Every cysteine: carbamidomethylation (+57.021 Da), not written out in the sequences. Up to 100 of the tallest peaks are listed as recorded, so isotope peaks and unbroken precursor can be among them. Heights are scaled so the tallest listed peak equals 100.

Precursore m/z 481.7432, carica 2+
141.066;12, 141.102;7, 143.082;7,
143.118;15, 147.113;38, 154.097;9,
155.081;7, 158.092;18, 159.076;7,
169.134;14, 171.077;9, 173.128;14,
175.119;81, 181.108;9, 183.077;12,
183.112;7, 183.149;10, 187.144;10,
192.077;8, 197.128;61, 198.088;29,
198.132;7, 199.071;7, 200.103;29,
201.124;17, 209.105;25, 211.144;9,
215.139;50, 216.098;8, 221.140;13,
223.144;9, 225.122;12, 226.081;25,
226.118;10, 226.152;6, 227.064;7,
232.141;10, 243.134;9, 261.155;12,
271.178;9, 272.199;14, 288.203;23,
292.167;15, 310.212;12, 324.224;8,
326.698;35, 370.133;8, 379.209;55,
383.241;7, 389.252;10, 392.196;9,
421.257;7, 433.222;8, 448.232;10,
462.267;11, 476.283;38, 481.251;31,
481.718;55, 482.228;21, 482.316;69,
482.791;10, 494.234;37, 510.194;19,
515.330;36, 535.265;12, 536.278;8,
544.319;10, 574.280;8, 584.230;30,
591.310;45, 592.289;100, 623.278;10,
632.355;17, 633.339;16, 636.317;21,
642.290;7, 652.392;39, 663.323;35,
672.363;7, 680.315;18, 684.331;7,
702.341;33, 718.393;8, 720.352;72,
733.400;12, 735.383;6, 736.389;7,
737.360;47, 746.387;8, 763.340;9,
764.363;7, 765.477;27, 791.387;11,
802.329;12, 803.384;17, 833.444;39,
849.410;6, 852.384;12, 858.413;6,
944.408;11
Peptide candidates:
- ELEDSTLR [99%]
Elemental formula: C39H67N11O17
Error: +0.2 ppm
Share of listed intensity explained: 23%
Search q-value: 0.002
Source protein: Plectin (PLEC, Q15149)
Location: 653-660
Measured neutral mass: 961.472 Da
Cleavage: one end was not made by the enzyme
Stretches of unproven order: none
Matched peaks:
* 158.09 = y1-NH3
* 175.12 = y1
* 215.14 = a2
* 225.12 = b2-H2O
* 243.13 = b2
* 271.18 = y2-NH3
* 288.20 = y2
* 389.25 = y3
* 476.28 = y4
* 574.28 = y5-NH3
* 591.31 = y5
* 702.34 = y6-H2O
* 720.35 = y6
* 833.44 = y7

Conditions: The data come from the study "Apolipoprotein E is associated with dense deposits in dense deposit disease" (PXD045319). The sample was taken from Homo sapiens. FFPE kidney sections; glomeruli laser-microdissected, heat-extracted in Tris/zwittergent, reduced (TCEP), alkylated, trypsin/LysC digested; nanoLC C18 80-min gradient, DDA on Orbitrap Exploris 480 or Q Exactive HF. Sample details: material: laser-microdissected glomeruli (FFPE kidney biopsy); clinical group: dense deposit disease. Cleaved with trypsin.